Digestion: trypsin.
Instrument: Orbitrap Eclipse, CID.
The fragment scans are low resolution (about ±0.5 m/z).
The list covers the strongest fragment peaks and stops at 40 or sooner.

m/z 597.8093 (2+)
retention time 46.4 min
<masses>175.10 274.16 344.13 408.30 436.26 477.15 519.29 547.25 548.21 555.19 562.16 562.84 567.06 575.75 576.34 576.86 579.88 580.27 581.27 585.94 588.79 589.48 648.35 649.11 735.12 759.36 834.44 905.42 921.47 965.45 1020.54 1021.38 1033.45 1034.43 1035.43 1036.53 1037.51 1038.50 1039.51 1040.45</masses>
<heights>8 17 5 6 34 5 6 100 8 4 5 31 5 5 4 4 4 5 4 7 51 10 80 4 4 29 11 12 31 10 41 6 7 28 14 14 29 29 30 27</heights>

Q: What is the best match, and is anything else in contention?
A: (tmtpro)-MPDSVADR, secure, 99%

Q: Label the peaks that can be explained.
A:
ion	m/z
y(5)	547.25
b(3)	648.35
prec-H2O^2	588.79
b(7)	1020.54
b(1)	436.26
y(7)	759.36
y(5)^2	274.16
b(6)	905.42
b(5)	834.44
y(5) isotope	548.21
y(1)	175.10
b(7) isotope	1021.38
a(1)	408.30
y(3)-NH3	344.13

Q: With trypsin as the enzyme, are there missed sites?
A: No missed sites.